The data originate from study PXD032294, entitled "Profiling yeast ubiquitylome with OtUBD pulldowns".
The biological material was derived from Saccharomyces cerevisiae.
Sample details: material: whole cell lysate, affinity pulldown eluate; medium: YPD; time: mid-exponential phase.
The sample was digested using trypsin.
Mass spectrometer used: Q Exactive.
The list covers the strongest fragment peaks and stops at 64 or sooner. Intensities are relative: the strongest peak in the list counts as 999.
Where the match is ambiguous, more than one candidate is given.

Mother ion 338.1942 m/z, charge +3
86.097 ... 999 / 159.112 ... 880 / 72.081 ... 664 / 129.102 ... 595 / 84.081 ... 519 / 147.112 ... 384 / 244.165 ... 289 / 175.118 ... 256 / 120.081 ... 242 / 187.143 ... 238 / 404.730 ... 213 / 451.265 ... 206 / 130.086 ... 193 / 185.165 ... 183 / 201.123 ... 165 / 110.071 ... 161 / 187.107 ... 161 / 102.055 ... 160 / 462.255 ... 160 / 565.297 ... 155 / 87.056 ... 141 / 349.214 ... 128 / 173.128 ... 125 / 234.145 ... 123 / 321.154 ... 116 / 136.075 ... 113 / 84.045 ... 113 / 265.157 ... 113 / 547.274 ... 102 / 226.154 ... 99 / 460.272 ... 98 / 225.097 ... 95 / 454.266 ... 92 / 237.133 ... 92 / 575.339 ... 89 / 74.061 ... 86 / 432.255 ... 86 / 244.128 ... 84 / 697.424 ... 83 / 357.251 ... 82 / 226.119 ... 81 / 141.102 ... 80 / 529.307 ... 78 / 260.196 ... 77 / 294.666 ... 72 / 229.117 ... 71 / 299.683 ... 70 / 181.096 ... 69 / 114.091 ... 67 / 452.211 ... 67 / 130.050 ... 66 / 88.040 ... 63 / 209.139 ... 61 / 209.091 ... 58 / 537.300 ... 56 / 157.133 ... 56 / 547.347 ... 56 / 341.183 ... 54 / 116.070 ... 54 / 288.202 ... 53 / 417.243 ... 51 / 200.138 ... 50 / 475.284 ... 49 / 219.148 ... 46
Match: SVEPDKLPK
Conf.: high
Chemical formula: C45H77N11O15 | Theoretical neutral mass: 1011.5601 Da | Precursor error: +0.7 ppm | Explained intensity: 59% | Cleavages seen: 5 of 8 | Protein: YAP1-binding protein 1 (YBP1, P38315) | Organism: Saccharomyces cerevisiae | Order taken from the database: S1-V2, P4-K6
Peak identities:
86.097 ... 999 = imm L/I / 159.112 ... 880 = a2 / 72.081 ... 664 = imm V / 129.102 ... 595 = y1-H2O / 84.081 ... 519 = imm K-NH3 / 147.112 ... 384 = y1 / 244.165 ... 289 = y2 / 175.118 ... 256 = ? / 120.081 ... 242 = ? / 187.143 ... 238 = ? / 404.730 ... 213 = y7-H2O^2 / 451.265 ... 206 = ? / 130.086 ... 193 = y1-NH3 / 185.165 ... 183 = ? / 201.123 ... 165 = int. VE-CO / 110.071 ... 161 = ? / 187.107 ... 161 = b2 / 102.055 ... 160 = imm E / 462.255 ... 160 = ? / 565.297 ... 155 = ? / 87.056 ... 141 = ? / 349.214 ... 128 = y6^2 / 173.128 ... 125 = ? / 234.145 ... 123 = ? / 321.154 ... 116 = ? / 136.075 ... 113 = ? / 84.045 ... 113 = imm E-H2O / 265.157 ... 113 = ? / 547.274 ... 102 = ? / 226.154 ... 99 = y2-H2O / 460.272 ... 98 = ? / 225.097 ... 95 = ? / 454.266 ... 92 = y8-H2O^2 / 237.133 ... 92 = ? / 575.339 ... 89 = ? / 74.061 ... 86 = y1^2 / 432.255 ... 86 = ? / 244.128 ... 84 = int. DK / 697.424 ... 83 = y6 / 357.251 ... 82 = y3 / 226.119 ... 81 = ? / 141.102 ... 80 = ? / 529.307 ... 78 = ? / 260.196 ... 77 = ? / 294.666 ... 72 = ? / 229.117 ... 71 = int. VE / 299.683 ... 70 = ? / 181.096 ... 69 = ? / 114.091 ... 67 = ? / 452.211 ... 67 = ? / 130.050 ... 66 = ? / 88.040 ... 63 = imm D / 209.139 ... 61 = ? / 209.091 ... 58 = ? / 537.300 ... 56 = ? / 157.133 ... 56 = ? / 547.347 ... 56 = ? / 341.183 ... 54 = int. PDK / 116.070 ... 54 = ? / 288.202 ... 53 = ? / 417.243 ... 51 = ? / 200.138 ... 50 = ? / 475.284 ... 49 = ? / 219.148 ... 46 = ?